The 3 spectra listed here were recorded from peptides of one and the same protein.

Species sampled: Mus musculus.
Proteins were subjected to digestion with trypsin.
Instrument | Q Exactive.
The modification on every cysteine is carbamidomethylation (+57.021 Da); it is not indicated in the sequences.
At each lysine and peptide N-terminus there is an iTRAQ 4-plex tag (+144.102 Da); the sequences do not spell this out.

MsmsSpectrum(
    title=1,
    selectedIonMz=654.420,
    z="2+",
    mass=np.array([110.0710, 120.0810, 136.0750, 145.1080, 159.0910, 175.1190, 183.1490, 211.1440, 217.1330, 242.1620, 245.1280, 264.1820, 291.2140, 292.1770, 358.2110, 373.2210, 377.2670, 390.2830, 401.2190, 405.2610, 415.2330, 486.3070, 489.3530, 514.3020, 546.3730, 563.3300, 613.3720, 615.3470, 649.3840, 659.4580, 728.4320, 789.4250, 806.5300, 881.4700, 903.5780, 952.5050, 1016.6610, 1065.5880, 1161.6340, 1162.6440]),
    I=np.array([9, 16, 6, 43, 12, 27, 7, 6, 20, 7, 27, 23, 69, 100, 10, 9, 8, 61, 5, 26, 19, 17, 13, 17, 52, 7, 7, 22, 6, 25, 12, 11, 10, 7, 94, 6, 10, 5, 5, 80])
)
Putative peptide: FIPFIGVVK, probability 99%
Peak annotations: {"292.18": "b1", "903.58": "y7", "291.21": "y1", "390.28": "y2", "546.37": "y4", "145.11": "whole tag", "245.13": "int PF", "405.26": "b2", "659.46": "y5", "264.18": "a1", "217.13": "int PF-CO", "415.23": "int PFIG", "514.30": "int PFIGV", "120.08": "F immonium", "489.35": "y3", "358.21": "int IPF", "806.53": "y6", "1016.66": "y8", "377.27": "a2", "183.15": "int IP-CO", "613.37": "int PFIGVV", "649.38": "b4", "211.14": "int IP"}

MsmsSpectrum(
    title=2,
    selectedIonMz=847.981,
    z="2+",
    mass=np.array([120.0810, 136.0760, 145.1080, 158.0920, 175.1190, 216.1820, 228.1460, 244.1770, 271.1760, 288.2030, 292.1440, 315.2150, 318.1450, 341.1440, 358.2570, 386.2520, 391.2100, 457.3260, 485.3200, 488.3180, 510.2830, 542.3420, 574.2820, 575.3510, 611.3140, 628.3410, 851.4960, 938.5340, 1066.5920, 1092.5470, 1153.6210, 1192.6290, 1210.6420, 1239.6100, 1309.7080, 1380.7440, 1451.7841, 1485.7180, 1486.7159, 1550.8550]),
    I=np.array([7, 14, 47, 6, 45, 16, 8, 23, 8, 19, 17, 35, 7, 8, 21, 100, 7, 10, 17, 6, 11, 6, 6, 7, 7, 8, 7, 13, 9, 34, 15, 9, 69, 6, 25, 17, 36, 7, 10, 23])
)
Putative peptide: VAAVGSQSYLSSILR, probability 99%
Peak annotations: {"386.25": "b3", "1210.64": "y11", "145.11": "whole tag", "175.12": "y1", "1451.78": "y14", "315.22": "b2", "1309.71": "y12", "244.18": "b1", "358.26": "a3", "288.20": "y2", "1380.74": "y13", "485.32": "b4", "216.18": "a1", "1153.62": "y10", "136.08": "Y immonium", "938.53": "y8", "457.33": "a4", "1192.63": "y11-H2O", "1066.59": "y9", "271.18": "y2-NH3", "575.35": "y5", "851.50": "y7", "158.09": "y1-NH3", "542.34": "b5", "488.32": "y4"}

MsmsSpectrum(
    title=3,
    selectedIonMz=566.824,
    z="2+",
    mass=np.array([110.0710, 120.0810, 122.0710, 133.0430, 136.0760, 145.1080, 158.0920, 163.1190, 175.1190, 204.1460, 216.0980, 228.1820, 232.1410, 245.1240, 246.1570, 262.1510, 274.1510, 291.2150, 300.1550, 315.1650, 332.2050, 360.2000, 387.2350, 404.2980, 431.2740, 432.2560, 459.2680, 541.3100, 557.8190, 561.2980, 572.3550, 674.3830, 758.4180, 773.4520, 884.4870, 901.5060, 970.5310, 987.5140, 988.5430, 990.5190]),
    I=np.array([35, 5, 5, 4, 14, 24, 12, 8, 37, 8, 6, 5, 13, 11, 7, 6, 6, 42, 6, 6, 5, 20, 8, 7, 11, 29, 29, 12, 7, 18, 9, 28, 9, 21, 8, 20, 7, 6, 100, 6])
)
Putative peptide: SQVIEGISR, probability 99%
Peak annotations: {"175.12": "y1", "432.26": "y4", "459.27": "b3", "674.38": "y6", "145.11": "whole tag", "773.45": "y7", "360.20": "b2", "901.51": "y8", "561.30": "y5", "232.14": "b1", "158.09": "y1-NH3", "431.27": "a3", "245.12": "y2-NH3", "572.36": "b4", "758.42": "b6", "204.15": "a1", "884.49": "y8-NH3", "557.82": "p-H2O 2+", "262.15": "y2", "300.16": "int IEG", "332.21": "a2"}

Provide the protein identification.
Phosphofurin acidic cluster sorting protein 1 (Pacs1, Q8K212).

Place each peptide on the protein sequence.
VAAVGSQSYLSSILR (624-638), FIPFIGVVK (743-751), SQVIEGISR (902-910).

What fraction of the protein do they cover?
Covered: 33 of 961 residues = 3%.